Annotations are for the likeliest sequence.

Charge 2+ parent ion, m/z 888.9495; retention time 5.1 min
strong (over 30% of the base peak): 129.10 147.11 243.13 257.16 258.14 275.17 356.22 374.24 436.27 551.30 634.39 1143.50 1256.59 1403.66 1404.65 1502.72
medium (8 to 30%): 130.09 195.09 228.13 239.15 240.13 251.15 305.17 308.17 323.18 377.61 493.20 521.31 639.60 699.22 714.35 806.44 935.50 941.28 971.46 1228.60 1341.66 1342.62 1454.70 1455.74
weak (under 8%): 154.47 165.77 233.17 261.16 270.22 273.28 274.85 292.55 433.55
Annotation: y1 +K at 147.11 | y2 +Q at 275.17 | y3 +V at 374.24 | y4 +F at 521.31 | y5 +L at 634.39 | y7 +GD at 806.44 | y8 +E at 935.50 | y11 +DYQ at 1341.66 | y12 +L at 1454.70 | b3 +KGH at 323.18 | b4 +L at 436.27 | b5 +D at 551.30 | b6 +Y at 714.35 | b8 +QE at 971.46 | b10 +GD at 1143.50 | b11 +L at 1256.59 | b12 +F at 1403.66 | b13 +V at 1502.72 | y1-H2O at 129.10 | y1-NH3 at 130.09 | y2-H2O at 257.16 | y2-NH3 at 258.14 | b3-H2O at 305.17 | a11 at 1228.60 | internal GH at 195.09 | internal VQ at 228.13 | internal HL at 251.15 | internal LF at 261.16 | internal GHL at 308.17
Hits:
#1 KGHLDYQEGDLFVQK (confidence 99%)
Mods: none; Formula: C80H121N21O25; Precursor mass error: +0.1 ppm; Matched intensity: 78%; Backbone bonds with an ion: 11 of 14; Order taken from the database: K1-H3, G9-D10

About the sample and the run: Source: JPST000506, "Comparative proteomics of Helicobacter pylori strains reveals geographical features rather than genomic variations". Conditions of this sample: organism: Helicobacter pylori. Proteins were proteolysed with trypsin.